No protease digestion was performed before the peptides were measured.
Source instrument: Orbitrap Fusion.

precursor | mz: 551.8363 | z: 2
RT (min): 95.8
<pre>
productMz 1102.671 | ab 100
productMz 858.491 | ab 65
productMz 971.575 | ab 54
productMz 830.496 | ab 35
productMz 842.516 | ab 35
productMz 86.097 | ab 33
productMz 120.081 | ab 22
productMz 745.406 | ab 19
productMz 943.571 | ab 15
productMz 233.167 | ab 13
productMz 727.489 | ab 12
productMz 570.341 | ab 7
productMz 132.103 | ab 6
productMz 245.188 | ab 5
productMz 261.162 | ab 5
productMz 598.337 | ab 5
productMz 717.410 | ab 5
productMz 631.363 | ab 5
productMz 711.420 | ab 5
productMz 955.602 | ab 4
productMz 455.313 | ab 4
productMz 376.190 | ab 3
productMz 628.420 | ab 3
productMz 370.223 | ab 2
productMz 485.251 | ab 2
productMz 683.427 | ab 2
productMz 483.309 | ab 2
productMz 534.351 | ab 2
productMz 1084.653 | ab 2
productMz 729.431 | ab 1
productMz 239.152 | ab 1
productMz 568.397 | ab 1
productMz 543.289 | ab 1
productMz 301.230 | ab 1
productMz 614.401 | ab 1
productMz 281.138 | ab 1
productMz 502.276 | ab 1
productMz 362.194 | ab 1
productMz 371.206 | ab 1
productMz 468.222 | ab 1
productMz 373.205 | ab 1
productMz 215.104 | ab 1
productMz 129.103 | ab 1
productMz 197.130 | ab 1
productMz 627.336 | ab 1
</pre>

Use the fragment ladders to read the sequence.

The precursor's neutral mass is 1101.658 Da, given m/z 551.8363 and charge 2+.

y ladder as read from the C-terminus, with water plus a proton (19.018) as the base:
y1 132.103: +113.085 = L/I
y2 245.188: +113.085 = L/I
y ion 628.420: +383.232 = residues not identified by this step
y ion 727.489: +99.069 = V
y ion 842.516: +115.027 = D
y ion 955.602: +113.086 = L/I
From the end of the y ladder to the whole peptide (MH+): 147.06 = F

From a start of one proton (1.007), the b ions read from the N-terminal end:
b2 261.162: +260.155 = a gap (could be F + L/I, in either order)
b3 376.190: +115.028 = D
b5 631.363: +255.173 = a gap (could be R + V, in either order)
b6 745.406: +114.043 = N
b7 858.491: +113.085 = L/I
b8 971.575: +113.084 = L/I
From the last b ion to the whole peptide (MH+, less water): 113.08 = L/I

Across the two ladders, b 631.363 to the complement of y 628.420: 156.11 = R

The peptide that matches is FLDVRNIIL, with a calculated mass of 1101.655 Da. The steps do not tell L from I, so the letters chosen there are not shown by the ladders.

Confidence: almost certain
Assigned peaks:
| m/z | ion |
|---|---|
| 132.103 | y1 |
| 245.188 | y2 |
| 628.420 | y5 |
| 727.489 | y6 |
| 842.516 | y7 |
| 955.602 | y8 |
| 261.162 | b2 |
| 376.190 | b3 |
| 631.363 | b5 |
| 745.406 | b6 |
| 373.205 | b6^2 |
| 858.491 | b7 |
| 971.575 | b8 |
| 233.167 | a2 |
| 717.410 | a6 |
| 830.496 | a7 |
| 1102.671 | precursor |
| 215.104 | DV internal |
| 370.223 | VRN internal |
| 371.206 | DVR internal |
| 483.309 | VRNI internal |
| 485.251 | DVRN internal |
| 86.097 | imm. L/I |
| 120.081 | imm. F |